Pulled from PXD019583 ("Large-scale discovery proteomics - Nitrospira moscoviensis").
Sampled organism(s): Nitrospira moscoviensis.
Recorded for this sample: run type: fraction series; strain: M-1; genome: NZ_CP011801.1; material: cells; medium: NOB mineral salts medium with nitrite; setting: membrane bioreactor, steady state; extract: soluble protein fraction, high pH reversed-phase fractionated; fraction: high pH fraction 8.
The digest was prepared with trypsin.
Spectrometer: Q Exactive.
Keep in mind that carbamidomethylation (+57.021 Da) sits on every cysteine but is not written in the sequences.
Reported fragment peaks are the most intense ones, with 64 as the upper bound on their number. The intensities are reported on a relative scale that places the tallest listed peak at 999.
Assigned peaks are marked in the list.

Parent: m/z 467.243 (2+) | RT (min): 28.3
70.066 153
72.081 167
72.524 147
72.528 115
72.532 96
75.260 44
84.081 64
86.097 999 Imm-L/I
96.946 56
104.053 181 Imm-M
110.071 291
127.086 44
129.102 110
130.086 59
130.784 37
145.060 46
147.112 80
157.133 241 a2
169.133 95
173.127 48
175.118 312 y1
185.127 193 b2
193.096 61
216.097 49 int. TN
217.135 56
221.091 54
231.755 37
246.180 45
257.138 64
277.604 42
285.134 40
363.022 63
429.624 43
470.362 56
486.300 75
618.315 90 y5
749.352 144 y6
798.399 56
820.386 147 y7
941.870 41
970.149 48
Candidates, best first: {"IAMTNIDR": "confident"}
Bonds covered: 4 of 7
Protein: tRNA (adenine(58)-N(1))-methyltransferase TrmI (trmI, A0A0K2G779)
Observed mass: 932.471 Da
Order not fixed by the main ion series: T4-D7